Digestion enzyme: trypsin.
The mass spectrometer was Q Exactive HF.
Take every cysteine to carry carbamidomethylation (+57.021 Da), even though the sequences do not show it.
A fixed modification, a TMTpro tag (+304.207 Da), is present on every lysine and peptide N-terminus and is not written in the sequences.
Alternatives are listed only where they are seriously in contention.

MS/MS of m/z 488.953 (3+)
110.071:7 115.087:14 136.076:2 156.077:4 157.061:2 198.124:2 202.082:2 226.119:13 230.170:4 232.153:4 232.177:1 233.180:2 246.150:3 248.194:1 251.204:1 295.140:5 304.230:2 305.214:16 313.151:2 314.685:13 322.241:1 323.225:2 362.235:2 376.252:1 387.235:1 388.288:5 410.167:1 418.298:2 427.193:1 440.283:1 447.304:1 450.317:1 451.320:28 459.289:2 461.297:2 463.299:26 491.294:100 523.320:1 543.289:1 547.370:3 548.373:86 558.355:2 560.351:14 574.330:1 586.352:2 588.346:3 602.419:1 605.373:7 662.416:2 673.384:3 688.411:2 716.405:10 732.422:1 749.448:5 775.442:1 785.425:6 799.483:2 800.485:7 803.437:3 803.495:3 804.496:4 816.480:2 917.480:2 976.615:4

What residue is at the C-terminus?
K = lysine.

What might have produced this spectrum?
* WPQSNPK - 99%

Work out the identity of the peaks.
198.124 [internal PQ-CO]; 202.082 [internal SN]; 226.119 [internal PQ]; 295.140 [internal PQS-H2O]; 305.214 [cleaved tag]; 313.151 [internal PQS]; 427.193 [internal PQSN]; 451.320 [y1]; 463.299 [a1]; 491.294 [b1]; 548.373 [y2]; 560.351 [a2]; 588.346 [b2]; 662.416 [y3]; 688.411 [a3]; 716.405 [b3]; 732.422 [y4-NH3]; 749.448 [y4]; 775.442 [a4]; 785.425 [b4-H2O]; 803.437 [b4]; 917.480 [b5]

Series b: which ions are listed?
b1, b2, b3, b4 and b5.

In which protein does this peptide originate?
Apoptotic chromatin condensation inducer in the nucleus (Acin1, E9PST5), residues 1074 to 1080.

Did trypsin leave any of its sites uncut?
There are none.

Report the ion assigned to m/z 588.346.
m/z 588.346 corresponds to b2, i.e. the first 2 residues (WP), charge 1+.